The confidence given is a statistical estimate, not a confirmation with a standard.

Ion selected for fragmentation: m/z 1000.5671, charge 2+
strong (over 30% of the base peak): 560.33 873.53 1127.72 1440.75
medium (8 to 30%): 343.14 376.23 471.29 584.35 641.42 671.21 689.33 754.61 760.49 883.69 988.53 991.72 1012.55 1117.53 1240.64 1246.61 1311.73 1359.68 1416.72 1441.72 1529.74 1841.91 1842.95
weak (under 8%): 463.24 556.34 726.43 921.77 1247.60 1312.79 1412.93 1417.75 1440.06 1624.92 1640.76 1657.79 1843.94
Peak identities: 343.14 b1+ | 376.23 y1+ | 463.24 y2+ | 471.29 b2+ | 556.34 a3+ | 560.33 y3+ | 584.35 b3+ | 641.42 b4+ | 689.33 y4+ | 726.43 a5+ | 754.61 b5+ | 760.49 y5+ | 873.53 y6+ | 883.69 b6+ | 988.53 y7+ | 991.72 prec-H2O++ | 1012.55 b7+ | 1117.53 y8+ | 1127.72 b8+ | 1240.64 b9+ | 1246.61 y9+ | 1247.60 y9+ M+1 | 1311.73 b10+ | 1312.79 b10+ M+1 | 1359.68 y10+ | 1416.72 y11+ | 1417.75 y11+ M+1 | 1440.75 b11+ | 1441.72 b11+ M+1 | 1529.74 y12+ | 1624.92 b13+ | 1640.76 y13-NH3+ | 1657.79 y13+
Putative IDs: {"[+229.1629]-LQLGIEEDLAEPSK[+229.1629]": "almost certain"}
Elemental formula: C83[13C]8H152N18[15N]2O29; Calculated mass: 1999.1243 Da; Share of listed intensity explained: 93%; Cleavages seen: 13 of 13; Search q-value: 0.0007; Protein: Ubiquitin carboxyl-terminal hydrolase 48 (USP48, Q86UV5); Species: Homo sapiens; Measured neutral mass: 1999.120 Da; Order taken from the database: none

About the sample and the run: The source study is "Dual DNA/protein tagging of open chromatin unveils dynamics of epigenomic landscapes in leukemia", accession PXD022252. The sample under study is from Homo sapiens. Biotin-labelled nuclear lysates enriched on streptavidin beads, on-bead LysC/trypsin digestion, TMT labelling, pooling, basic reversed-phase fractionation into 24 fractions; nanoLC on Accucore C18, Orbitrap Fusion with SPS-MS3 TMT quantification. Protein digestion was performed with trypsin. Mass spectrometer: LTQ Orbitrap. Fragmentation method: CID. Fragment masses are of low resolution, good to about 0.5 m/z.